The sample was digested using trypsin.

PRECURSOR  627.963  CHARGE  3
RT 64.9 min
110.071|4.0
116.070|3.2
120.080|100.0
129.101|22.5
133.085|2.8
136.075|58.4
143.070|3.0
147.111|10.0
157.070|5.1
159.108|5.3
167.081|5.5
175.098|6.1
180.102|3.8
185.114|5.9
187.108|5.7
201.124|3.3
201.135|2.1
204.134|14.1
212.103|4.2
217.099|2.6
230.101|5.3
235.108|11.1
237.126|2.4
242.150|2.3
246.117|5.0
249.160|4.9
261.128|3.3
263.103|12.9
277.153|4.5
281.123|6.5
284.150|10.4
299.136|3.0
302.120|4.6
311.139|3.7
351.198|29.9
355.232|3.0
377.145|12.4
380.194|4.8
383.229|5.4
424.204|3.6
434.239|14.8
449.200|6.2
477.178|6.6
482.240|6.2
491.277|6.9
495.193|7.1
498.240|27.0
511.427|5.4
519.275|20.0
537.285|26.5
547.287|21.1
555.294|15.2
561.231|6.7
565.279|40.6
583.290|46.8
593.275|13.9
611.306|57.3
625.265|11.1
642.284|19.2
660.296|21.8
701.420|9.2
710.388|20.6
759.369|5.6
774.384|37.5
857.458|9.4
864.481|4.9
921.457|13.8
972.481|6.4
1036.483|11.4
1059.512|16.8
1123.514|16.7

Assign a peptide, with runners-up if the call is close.
FDNPSVVSDFYLM(+15.99)FGK
Confidence: firm, 99%

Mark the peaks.
147.111 = y1, 204.134 = y2, 498.240 = y4, 774.384 = y6, 921.457 = y7, 1036.483 = y8, 1123.514 = y9, 263.103 = b2, 377.145 = b3, 561.231 = b5, 660.296 = b6, 759.369 = b7, 129.101 = y1-18, 187.108 = y2-17, 434.239 = y4-64, 710.388 = y6-64, 857.458 = y7-64, 972.481 = y8-64, 1059.512 = y9-64, 642.284 = b6-18, 235.108 = a2, 212.103 = NP internal, 249.160 = YL-28 internal, 261.128 = LM(+15.99) internal, 277.153 = YL internal, 281.123 = NPS-18 internal, 299.136 = NPS internal, 311.139 = FY internal, 383.229 = PSVV internal, 449.200 = VSDF internal, 120.080 = Imm-F, 136.075 = Imm-Y

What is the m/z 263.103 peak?
The peak at m/z 263.103 comes from b2, that is, the first 2 residues (FD), charge 1+.

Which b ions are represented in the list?
b2, b3, b5, b6 and b7.

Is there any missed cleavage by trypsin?
Missed cleavages: none.